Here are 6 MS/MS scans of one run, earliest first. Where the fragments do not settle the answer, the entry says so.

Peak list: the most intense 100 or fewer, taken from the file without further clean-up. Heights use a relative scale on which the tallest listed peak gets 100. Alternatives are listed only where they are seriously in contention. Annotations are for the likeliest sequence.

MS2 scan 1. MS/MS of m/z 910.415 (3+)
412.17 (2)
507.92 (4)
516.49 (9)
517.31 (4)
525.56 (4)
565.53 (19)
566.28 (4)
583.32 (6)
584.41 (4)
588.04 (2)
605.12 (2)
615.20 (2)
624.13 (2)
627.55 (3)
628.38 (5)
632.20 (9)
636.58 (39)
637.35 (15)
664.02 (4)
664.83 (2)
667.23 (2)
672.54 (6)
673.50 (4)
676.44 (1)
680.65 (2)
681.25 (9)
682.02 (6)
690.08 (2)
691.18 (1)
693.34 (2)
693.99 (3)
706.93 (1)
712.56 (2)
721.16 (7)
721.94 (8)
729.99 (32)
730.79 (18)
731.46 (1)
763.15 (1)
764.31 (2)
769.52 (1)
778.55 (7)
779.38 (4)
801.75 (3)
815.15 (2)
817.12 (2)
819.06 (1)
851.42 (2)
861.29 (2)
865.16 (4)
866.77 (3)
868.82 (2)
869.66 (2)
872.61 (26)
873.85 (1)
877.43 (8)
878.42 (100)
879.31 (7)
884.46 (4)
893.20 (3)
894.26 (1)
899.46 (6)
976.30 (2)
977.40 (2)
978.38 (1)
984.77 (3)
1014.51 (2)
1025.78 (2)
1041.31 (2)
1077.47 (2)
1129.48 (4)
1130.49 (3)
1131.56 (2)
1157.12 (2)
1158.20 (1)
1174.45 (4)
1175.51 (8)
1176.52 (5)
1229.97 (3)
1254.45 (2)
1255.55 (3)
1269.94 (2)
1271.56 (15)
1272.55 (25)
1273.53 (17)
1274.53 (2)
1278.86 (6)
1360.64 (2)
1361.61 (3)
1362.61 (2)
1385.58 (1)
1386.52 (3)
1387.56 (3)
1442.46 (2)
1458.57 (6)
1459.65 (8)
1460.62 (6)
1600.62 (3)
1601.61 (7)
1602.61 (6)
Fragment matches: no ion series assigned
Candidate peptides: not identified

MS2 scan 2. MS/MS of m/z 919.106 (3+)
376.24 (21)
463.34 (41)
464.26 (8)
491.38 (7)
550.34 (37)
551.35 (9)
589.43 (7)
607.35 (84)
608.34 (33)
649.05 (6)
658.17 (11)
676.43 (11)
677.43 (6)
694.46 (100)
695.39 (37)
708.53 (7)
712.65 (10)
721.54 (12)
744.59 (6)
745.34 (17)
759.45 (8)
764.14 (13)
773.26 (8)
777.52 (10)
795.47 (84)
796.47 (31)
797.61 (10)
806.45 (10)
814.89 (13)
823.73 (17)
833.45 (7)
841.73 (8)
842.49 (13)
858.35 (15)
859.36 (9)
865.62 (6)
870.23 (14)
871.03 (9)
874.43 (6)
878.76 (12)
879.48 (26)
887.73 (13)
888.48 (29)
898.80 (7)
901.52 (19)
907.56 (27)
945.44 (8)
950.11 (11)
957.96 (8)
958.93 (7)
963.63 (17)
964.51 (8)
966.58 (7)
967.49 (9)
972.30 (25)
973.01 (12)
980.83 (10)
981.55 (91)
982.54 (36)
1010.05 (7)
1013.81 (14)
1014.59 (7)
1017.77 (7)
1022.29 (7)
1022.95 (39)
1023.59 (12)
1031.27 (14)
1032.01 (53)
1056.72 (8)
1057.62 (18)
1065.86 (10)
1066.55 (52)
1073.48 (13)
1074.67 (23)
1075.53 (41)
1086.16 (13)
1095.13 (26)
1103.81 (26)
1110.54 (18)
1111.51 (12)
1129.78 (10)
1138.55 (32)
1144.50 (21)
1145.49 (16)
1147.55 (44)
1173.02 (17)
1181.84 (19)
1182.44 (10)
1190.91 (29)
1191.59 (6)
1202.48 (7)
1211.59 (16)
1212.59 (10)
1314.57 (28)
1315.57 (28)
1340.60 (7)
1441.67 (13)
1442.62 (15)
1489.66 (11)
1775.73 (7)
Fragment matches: 376.24 y_1; 463.34 y_2; 464.26 y_2 iso1; 491.38 y_7^2; 550.34 y_3; 551.35 y_3 iso1; 589.43 y_4-H2O; 607.35 y_4; 649.05 b_12-H2O^2; 658.17 b_12^2; 676.43 y_5-H2O; 694.46 y_5; 708.53 b_13^2; 721.54 y_11^2; 795.47 y_6; 796.47 y_6 iso1; 806.45 y_13^2; 823.73 b_15^2; 858.35 b_7; 859.36 b_7 iso1; 945.44 b_8; 980.83 b_17^2; 981.55 y_7; 982.54 y_7 iso1; 1031.27 y_17^2; 1073.48 b_9; 1074.67 y_18^2; 1103.81 b_20^2; 1110.54 y_8; 1111.51 y_8 iso1; 1138.55 y_19^2; 1144.50 b_10; 1145.49 b_10 iso1; 1211.59 y_9; 1212.59 y_9 iso1; 1314.57 b_12; 1315.57 b_12 iso1; 1340.60 y_10; 1441.67 y_11
Candidate peptides: {"VEHNQSYSQAGITETEWTSGSSK(tmt)": "99%"}
Share of listed intensity explained: 50%; Backbone bonds with an ion: 18 of 22; Protein match: Lamina-associated polypeptide 2, isoforms beta/gamma (TMPO, P42167); Protein positions: 217-239

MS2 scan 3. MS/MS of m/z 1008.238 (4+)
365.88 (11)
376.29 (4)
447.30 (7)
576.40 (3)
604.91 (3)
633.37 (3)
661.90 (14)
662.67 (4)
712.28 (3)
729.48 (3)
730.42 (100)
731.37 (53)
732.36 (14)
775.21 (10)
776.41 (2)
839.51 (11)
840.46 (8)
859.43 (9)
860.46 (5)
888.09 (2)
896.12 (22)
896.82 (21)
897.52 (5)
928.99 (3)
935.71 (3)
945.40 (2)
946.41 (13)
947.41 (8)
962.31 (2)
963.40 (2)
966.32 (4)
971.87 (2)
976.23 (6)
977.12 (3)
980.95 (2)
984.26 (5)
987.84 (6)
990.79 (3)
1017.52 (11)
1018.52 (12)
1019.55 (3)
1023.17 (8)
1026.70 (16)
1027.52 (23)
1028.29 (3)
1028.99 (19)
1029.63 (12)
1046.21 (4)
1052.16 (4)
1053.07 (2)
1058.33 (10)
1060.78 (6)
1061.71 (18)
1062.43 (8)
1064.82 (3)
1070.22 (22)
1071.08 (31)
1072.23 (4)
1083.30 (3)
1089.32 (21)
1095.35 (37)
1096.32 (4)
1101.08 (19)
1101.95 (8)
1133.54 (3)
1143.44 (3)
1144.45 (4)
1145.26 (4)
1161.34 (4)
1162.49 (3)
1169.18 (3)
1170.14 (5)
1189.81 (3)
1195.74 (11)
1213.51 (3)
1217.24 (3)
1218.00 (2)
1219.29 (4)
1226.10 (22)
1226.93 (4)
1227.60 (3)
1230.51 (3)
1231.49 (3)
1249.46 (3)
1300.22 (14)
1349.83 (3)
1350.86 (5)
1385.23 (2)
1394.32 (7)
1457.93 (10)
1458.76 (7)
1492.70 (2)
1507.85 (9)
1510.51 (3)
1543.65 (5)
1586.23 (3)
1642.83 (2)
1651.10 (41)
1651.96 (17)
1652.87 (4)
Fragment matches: 365.88 y_5^2; 376.29 y_1; 447.30 y_2; 576.40 y_3; 633.37 y_4; 661.90 b_9^2; 730.42 y_5; 731.37 y_5 iso1; 775.21 b_11^2; 839.51 b_12^2; 859.43 y_6; 860.46 y_6 iso1; 896.12 b_13^2; 946.41 y_7; 947.41 y_7 iso1; 1017.52 y_8; 1026.70 b_15^2; 1070.22 b_16^2; 1169.18 b_18^2; 1227.60 y_10-NH3; 1349.83 b_21^2
Candidate peptides: {"(tmt)-ENENIHNQNPEELC(cam)TSPTLM(ox)TSQVASEPGEAK(tmt) picked at isotope +1": "90%"}
Share of listed intensity explained: 36%; Backbone bonds with an ion: 16 of 31; Protein match: Bridging integrator 2 (BIN2, Q9UBW5); Protein positions: 483-514

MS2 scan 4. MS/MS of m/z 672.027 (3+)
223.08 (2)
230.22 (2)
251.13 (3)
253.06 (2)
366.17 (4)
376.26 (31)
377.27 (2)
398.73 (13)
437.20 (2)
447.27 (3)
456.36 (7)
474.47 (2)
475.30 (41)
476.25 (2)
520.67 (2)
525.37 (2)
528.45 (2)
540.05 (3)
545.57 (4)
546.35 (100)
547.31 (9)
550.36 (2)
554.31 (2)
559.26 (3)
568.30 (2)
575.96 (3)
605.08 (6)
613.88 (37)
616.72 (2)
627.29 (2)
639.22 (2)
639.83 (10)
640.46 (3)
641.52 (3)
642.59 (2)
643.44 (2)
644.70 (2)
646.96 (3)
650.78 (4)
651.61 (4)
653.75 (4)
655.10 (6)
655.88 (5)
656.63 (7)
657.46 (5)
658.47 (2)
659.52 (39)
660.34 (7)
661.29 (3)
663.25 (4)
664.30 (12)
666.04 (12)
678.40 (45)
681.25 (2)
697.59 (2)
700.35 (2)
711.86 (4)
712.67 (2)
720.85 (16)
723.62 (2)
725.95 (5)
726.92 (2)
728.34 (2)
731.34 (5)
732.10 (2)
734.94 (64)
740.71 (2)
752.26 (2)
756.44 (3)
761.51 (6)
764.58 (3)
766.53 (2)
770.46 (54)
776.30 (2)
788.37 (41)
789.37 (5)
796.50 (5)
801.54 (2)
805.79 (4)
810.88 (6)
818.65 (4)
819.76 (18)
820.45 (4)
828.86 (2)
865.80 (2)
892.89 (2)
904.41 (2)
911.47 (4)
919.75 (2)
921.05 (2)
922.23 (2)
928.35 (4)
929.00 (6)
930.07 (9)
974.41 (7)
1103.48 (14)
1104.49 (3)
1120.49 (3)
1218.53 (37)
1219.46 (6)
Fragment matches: 376.26 y_1; 377.27 y_1 iso1; 398.73 y_5^2; 456.36 y_6^2; 475.30 y_2; 476.25 y_2 iso1; 546.35 y_3; 547.31 y_3 iso1; 559.26 b_3; 613.88 y_8^2; 659.52 y_4; 660.34 y_4 iso1; 666.04 prec-H2O^3; 678.40 b_9^2; 734.94 b_10^2; 770.46 b_11^2; 788.37 b_5; 789.37 b_5 iso1; 796.50 y_5; 819.76 b_12^2; 911.47 y_6; 974.41 b_6; 1103.48 b_7; 1104.49 b_7 iso1; 1218.53 b_8; 1219.46 b_8 iso1
Candidate peptides: {"(tmt)-S(fo)LTNDWEDHLAVK(tmt)": "55%", "(tmt)-SLT(fo)NDWEDHLAVK(tmt)": "35%"}
The site of the modification is ambiguous.

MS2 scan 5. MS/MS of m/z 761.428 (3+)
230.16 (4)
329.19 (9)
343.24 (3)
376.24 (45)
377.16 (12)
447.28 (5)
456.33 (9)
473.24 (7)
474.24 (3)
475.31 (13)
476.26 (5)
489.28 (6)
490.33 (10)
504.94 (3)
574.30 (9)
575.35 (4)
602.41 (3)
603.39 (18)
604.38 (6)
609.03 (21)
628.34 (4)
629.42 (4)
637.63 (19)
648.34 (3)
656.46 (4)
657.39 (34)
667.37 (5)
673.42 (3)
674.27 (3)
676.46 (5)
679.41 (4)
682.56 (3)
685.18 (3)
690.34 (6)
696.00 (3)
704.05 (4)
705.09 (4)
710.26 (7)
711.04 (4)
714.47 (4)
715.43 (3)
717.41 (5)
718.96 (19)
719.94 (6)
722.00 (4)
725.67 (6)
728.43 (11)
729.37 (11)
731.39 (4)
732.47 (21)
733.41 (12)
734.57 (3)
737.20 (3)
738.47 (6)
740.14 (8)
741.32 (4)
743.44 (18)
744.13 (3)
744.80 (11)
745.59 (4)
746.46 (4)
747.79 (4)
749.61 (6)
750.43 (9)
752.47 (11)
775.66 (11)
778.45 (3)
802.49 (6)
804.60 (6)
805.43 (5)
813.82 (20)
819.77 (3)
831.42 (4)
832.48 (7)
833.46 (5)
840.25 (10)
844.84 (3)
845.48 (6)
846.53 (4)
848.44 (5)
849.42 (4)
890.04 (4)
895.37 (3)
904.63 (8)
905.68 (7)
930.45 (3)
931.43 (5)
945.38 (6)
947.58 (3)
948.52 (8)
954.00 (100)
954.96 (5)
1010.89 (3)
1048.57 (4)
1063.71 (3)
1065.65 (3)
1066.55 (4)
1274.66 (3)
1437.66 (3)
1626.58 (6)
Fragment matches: 376.24 y_1; 377.16 y_1 iso1; 456.33 b_2-H2O; 475.31 y_2; 476.26 y_2 iso1; 603.39 y_3; 604.38 y_3 iso1; 609.03 b_9^2; 637.63 b_10^2; 676.46 y_10^2; 714.47 y_4-H2O; 718.96 b_11^2; 732.47 y_4; 733.41 y_4 iso1; 775.66 b_12^2; 802.49 b_5; 840.25 b_13^2; 845.48 y_5; 846.53 y_5 iso1; 930.45 b_6; 954.00 b_15^2; 1065.65 y_7
Candidate peptides: {"(tmt)-MLNTLQTNAGYLEQVK(tmt) picked at isotope +1": "90%", "(tmt)-MLN(deam)TLQTNAGYLEQVK(tmt)": "10%"}
The extra dalton could be deamidation or an isotope peak.
Share of listed intensity explained: 44%; Backbone bonds with an ion: 9 of 15; Protein match: Folylpolyglutamate synthase, mitochondrial (FPGS, Q05932); Protein positions: 51-66

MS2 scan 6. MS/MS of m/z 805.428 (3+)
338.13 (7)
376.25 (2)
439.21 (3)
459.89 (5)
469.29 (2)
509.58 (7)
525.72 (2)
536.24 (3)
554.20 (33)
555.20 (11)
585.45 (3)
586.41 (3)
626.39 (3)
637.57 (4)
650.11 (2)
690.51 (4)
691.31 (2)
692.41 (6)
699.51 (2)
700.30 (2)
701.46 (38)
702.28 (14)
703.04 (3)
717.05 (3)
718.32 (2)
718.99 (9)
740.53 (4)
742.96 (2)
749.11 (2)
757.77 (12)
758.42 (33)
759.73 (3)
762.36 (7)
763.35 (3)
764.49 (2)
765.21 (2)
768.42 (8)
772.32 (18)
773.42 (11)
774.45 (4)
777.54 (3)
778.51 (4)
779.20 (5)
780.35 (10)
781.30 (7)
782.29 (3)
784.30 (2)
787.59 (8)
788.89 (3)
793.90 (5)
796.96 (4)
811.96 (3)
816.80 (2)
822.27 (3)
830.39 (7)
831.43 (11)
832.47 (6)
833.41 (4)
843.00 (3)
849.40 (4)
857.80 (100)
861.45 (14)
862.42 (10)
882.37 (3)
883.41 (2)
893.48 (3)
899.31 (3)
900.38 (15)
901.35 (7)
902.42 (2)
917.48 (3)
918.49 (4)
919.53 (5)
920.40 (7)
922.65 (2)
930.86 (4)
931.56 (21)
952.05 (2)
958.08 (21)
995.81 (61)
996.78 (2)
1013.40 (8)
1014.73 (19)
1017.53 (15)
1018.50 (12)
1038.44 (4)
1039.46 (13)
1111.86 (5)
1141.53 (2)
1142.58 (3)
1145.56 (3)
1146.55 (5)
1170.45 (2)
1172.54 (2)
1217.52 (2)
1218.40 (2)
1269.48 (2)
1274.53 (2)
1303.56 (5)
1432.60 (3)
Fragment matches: 338.13 y_2; 439.21 y_3; 536.24 y_4-H2O; 554.20 y_4; 555.20 y_4 iso1; 701.46 b_11^2; 758.42 b_12^2; 762.36 b_5; 763.35 b_5 iso1; 772.32 y_6; 773.42 y_6 iso1; 857.80 b_14^2; 861.45 b_6; 862.42 b_6 iso1; 882.37 y_7-H2O; 900.38 y_7; 901.35 y_7 iso1; 918.49 b_7; 1013.40 y_8; 1017.53 b_8; 1018.50 b_8 iso1; 1039.46 b_17^2; 1141.53 y_9; 1145.56 b_9; 1269.48 y_10
Candidate peptides: {"(tmt)-FANSLVGVQQQLQAFN(deam)TYR": "65%", "(tmt)-FANSLVGVQQQLQ(deam)AFNTYR": "15%"}
The site of the modification is ambiguous.

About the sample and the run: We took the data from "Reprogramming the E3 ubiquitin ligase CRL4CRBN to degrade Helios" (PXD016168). Sample origin: Homo sapiens. Experimental condition: run type: fraction series; strain: Jurkat; material: cells; health: T-cell acute lymphoblastic leukemia cell line; time: 4 hours; tmt channels: vehicle (DMSO) x3, ALV1 1 µM, ALV2 1 µM; fraction: 6. Proteins were cut into peptides with trypsin. Mass spectrometer: Orbitrap Fusion Lumos. Fragmentation method: CID. Expect fragment mass errors of up to 0.5 m/z.